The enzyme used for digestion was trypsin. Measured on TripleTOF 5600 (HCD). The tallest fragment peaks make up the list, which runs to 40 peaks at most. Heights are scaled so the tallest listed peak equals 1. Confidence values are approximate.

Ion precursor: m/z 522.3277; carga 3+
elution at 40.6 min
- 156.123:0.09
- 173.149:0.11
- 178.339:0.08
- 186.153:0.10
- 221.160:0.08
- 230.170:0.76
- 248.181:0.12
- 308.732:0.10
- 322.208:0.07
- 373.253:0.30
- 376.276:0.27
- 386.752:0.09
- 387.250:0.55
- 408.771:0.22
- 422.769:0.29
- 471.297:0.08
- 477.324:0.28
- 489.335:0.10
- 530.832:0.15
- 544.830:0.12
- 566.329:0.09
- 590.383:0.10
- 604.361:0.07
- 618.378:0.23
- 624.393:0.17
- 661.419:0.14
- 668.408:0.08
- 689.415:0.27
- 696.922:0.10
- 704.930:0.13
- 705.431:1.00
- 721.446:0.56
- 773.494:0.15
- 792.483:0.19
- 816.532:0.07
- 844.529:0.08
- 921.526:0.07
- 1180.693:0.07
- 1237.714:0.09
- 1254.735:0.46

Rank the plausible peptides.
- [TMT6plex]-GK[TMT6plex]EAPFTK[TMT6plex] | 99%

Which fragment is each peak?
230.170 -> cleaved tag, 376.276 -> y1, 387.250 -> b3^2, 422.769 -> b4^2, 471.297 -> b5^2, 477.324 -> y2, 544.830 -> b6^2, 624.393 -> y3, 721.446 -> y4, 773.494 -> b3, 792.483 -> y5, 816.532 -> a4, 844.529 -> b4, 921.526 -> y6